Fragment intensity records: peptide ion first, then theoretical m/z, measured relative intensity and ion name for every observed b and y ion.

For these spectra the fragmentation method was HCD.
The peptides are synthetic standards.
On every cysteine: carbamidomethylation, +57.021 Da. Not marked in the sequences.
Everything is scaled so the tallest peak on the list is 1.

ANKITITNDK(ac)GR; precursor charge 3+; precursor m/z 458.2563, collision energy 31
175.119, 0.17 y1+
186.087, 0.06 b2+
232.140, 0.29 y2+
314.182, 0.11 b3+
316.162, 0.03 y5++
366.685, 0.08 y6++
371.727, 0.02 b7++
402.246, 0.68 y3+
427.266, 0.16 b4+
517.273, 0.63 y4+
528.314, 0.46 b5+
594.341, 0.06 y10++
631.316, 1.00 y5+
641.398, 0.11 b6+
732.363, 0.64 y6+
845.448, 0.06 y7+
946.495, 0.12 y8+
1059.579, 0.06 y9+

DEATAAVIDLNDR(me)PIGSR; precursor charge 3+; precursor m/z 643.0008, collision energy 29
245.077, 0.48 b2+
316.114, 0.18 b3+
350.217, 0.09 y6++
417.162, 0.08 b4+
464.752, 0.01 y8++
488.199, 0.03 b5+
521.294, 0.23 y9++
559.236, 0.04 b6+
578.807, 0.14 y10++
635.349, 0.49 y11++
658.304, 0.02 b7+
684.883, 0.61 y12++
699.426, 0.04 y6+
720.402, 1.00 y13++
755.920, 0.80 y14++
806.444, 0.69 y15++
841.963, 0.52 y16++

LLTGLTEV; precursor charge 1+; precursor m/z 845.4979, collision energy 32
227.175, 0.47 b2+
247.129, 0.11 y2+
328.223, 0.21 b3+
348.177, 0.34 y3+
385.245, 1.00 b4+
498.329, 0.29 b5+
518.282, 0.03 y5+
599.376, 0.18 b6+
619.330, 0.15 y6+
728.419, 0.13 b7+

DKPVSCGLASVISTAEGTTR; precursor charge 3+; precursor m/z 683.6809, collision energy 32
175.119, 0.10 y1+
244.129, 0.08 b2+
377.214, 0.03 y3+
434.236, 0.37 y4+
440.250, 0.03 b4+
464.731, 0.03 b9++
563.278, 0.41 y5+
634.315, 0.43 y6+
735.363, 0.40 y7+
744.334, 0.09 b7+
822.395, 1.00 y8+
857.419, 0.10 b8+
928.456, 0.09 b9+
935.479, 0.50 y9+
1015.488, 0.17 b10+
1114.556, 0.15 b11+
1121.580, 0.08 y11+
1192.617, 0.03 y12+

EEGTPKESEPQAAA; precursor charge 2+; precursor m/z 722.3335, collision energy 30
161.092, 0.31 y2+
232.129, 0.18 y3+
259.092, 0.40 b2+
316.114, 0.07 b3+
417.162, 0.23 b4+
457.241, 0.61 y5+
542.743, 0.19 b10++
606.773, 0.37 b11++
642.291, 0.52 b12++
858.384, 0.11 b8+
987.427, 1.00 b9+
1027.505, 0.38 y10+
1084.479, 0.08 b10+
1212.538, 0.16 b11+

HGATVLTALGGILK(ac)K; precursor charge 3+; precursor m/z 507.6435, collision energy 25
147.113, 0.07 y1+
272.197, 0.01 y4++
317.218, 0.08 y2+
329.218, 0.01 y6++
340.690, 0.15 b7++
376.208, 0.17 b8++
385.760, 0.11 y7++
430.302, 0.11 y3+
432.751, 0.10 b9++
461.261, 0.07 b10++
466.241, 0.08 b5+
489.772, 0.01 b11++
543.386, 0.04 y4+
546.314, 0.01 b12++
579.325, 0.11 b6+
600.408, 0.25 y5+
657.429, 1.00 y6+
680.373, 0.10 b7+
751.410, 0.45 b8+
770.513, 0.21 y7+
841.551, 0.09 y8+
864.494, 0.02 b9+
942.598, 0.05 y9+
978.537, 0.04 b11+

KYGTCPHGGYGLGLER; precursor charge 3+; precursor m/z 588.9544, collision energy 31
175.119, 0.10 y1+
292.166, 0.03 b2+
422.692, 0.09 b7++
451.203, 0.04 b8++
474.267, 0.10 y4+
479.714, 0.04 b9++
529.773, 0.17 y10++
578.299, 0.24 y11++
587.351, 0.05 y5+
589.756, 0.05 b11++
610.265, 0.06 b5+
644.373, 0.16 y6+
646.298, 0.01 b12++
658.314, 0.09 y12++
674.809, 0.01 b13++
707.318, 0.01 b6+
708.838, 0.06 y13++
737.349, 0.64 y14++
807.436, 0.09 y7+
818.880, 1.00 y15++
864.457, 0.19 y8+
921.479, 0.63 y9+
1058.538, 0.10 y10+
1155.591, 0.26 y11+

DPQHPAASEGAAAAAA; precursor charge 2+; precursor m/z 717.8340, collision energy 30
161.092, 0.10 y2+
232.129, 0.04 y3+
303.166, 0.02 y4+
478.204, 0.04 b4+
495.717, 0.14 b10++
531.236, 0.52 b11++
566.755, 1.00 b12++
602.273, 0.75 b13++
637.792, 0.30 b14++
646.294, 0.02 b6+
673.310, 0.06 b15++
717.331, 0.07 b7+
718.337, 0.03 y9+
804.363, 0.03 b8+
933.406, 0.04 b9+
990.428, 0.05 b10+
1061.465, 0.09 b11+
1132.502, 0.11 b12+
1203.539, 0.10 b13+
1274.576, 0.03 b14+

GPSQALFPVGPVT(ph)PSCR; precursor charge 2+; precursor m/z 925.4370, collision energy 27
155.081, 0.03 b2+
175.119, 0.04 y1+
370.172, 0.08 b4+
441.209, 0.07 b5+
519.234, 0.28 y4+
554.293, 0.15 b6+
575.260, 0.05 y10++
648.794, 0.04 y11++
700.248, 0.03 y5+
701.362, 0.39 b7+
798.414, 0.04 b8+
896.370, 0.07 y7+
897.483, 0.12 b9+
953.391, 0.22 y8+
954.504, 0.04 b10+
1051.557, 0.34 b11+
1149.512, 1.00 y10+
1296.581, 0.25 y11+
1409.665, 0.10 y12+
1480.702, 0.05 y13+

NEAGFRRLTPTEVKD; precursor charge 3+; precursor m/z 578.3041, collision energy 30
134.045, 0.03 y1+
244.093, 0.02 b2+
262.140, 0.14 y2+
361.208, 0.09 y3+
622.331, 0.03 b11++
686.852, 1.00 b12++
736.386, 0.74 b13++
745.410, 0.05 y13++
800.434, 0.07 b14++